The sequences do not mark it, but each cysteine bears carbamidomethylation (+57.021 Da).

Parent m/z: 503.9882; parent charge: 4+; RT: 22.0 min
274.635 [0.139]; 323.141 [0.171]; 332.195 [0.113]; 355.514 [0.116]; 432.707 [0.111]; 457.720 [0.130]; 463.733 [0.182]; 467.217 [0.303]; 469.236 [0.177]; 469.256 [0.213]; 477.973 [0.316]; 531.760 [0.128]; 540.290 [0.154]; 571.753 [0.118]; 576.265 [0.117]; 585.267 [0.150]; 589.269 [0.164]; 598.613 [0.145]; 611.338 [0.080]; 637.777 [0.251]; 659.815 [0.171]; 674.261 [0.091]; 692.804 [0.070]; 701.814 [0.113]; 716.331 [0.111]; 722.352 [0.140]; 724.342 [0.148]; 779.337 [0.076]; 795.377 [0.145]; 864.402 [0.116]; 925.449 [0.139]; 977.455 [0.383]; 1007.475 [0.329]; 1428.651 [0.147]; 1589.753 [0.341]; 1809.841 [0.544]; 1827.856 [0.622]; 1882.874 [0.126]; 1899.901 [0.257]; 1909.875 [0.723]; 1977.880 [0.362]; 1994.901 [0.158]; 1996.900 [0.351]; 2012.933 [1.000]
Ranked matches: {"NATHAAEAANHADQAAHQGK": 0.99}
Elemental formula: C81H125N31O30 | Calculated mass: 2011.9209 Da | Intensity explained: 52% | Backbone bonds with an ion: 12 of 19 | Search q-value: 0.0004 | Order not fixed by the main ion series: N1-A2, A8-N10, A12-D13, Q18-K20
Matched peaks: 332.195 -> y3, 469.256 -> y4, 540.290 -> y5, 611.338 -> y6, 925.449 -> y9, 531.760 -> y10++, 659.815 -> y13++, 724.342 -> y14++, 1589.753 -> y16, 795.377 -> y16++, 576.265 -> y17+++, 1827.856 -> y18, 457.720 -> y18++++, 637.777 -> b13++, 701.814 -> b14++, 722.352 -> y7-NH3, 1809.841 -> y18-H2O, 274.635 -> b6-H2O++, 467.217 -> b10-H2O++, 571.753 -> b12-NH3++, 692.804 -> b14-H2O++, 2012.933 -> parent

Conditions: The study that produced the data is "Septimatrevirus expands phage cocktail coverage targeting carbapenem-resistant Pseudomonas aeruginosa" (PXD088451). Peptides were produced with trypsin as the protease. Which instrument? timsTOF HT.